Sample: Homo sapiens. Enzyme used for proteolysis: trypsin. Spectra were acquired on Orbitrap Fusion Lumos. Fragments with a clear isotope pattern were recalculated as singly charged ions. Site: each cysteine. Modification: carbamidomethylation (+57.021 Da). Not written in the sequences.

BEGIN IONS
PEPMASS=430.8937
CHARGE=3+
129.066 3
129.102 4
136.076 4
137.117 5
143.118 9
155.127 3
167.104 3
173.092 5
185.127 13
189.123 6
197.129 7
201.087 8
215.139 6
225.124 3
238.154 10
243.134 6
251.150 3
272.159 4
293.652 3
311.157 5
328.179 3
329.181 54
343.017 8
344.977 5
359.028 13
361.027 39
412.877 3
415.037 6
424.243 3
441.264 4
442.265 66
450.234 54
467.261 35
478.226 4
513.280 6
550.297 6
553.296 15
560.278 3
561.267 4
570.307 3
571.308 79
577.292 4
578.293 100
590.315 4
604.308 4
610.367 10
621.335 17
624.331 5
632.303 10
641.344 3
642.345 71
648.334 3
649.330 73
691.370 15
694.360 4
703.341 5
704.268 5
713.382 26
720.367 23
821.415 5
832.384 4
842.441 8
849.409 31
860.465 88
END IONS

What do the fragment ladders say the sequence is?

Precursor (3+) at m/z 430.8937: neutral mass 1289.659 Da.

The y ladder begins at 19.018 (water plus a proton) and is read from the C-terminus:
y1 185.127: +166.109 = R(+10.01)
y2 272.159: +87.032 = S
y3 329.181: +57.022 = G
y4 442.265: +113.084 = L/I
y5 571.308: +129.043 = E
y6 642.345: +71.037 = A
y7 713.382: +71.037 = A
Going from the last y ion to the whole peptide (MH+): 577.28 = residues not identified by this step

b series from the N-terminal end, starting value H+ (1.007):
b? 238.154: +237.147 = residues not identified by this step
b? 450.234: +212.080 = a mass that would fit D + P
b? 578.293: +128.059 = Q
b? 649.330: +71.037 = A
b? 720.367: +71.037 = A
b? 849.409: +129.042 = E

So far the sequence reads [gap 237.147][gap 212.080]QAAELGSR[Label:13C(6)15N(4)], with masses in place of the unread parts. L = Leu or Ile.

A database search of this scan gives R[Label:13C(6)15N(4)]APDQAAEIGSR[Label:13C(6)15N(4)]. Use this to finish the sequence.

The gap of 237.147 is R[Label:13C(6)15N(4)]A, calculated 237.146.
The gap of 212.080 is PD, calculated 212.080.
Whole peptide: calculated 1289.659 Da, measured 1289.659.

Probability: 99%
Interpreted peaks: [(173.092, "internal AE-28"), (185.127, "y1"), (201.087, "internal AE"), (215.139, "internal EI-28"), (225.124, "internal EI-18"), (238.154, "b2"), (243.134, "internal EI"), (272.159, "y2"), (329.181, "y3"), (442.265, "y4"), (450.234, "b4"), (550.297, "a5"), (553.296, "y5-18"), (560.278, "b5-18"), (561.267, "b5-17"), (571.308, "y5"), (578.293, "b5"), (621.335, "a6"), (624.331, "y6-18"), (632.303, "b6-17"), (642.345, "y6"), (649.330, "b6"), (703.341, "b7-17"), (713.382, "y7"), (720.367, "b7"), (821.415, "a8"), (832.384, "b8-17"), (849.409, "b8")]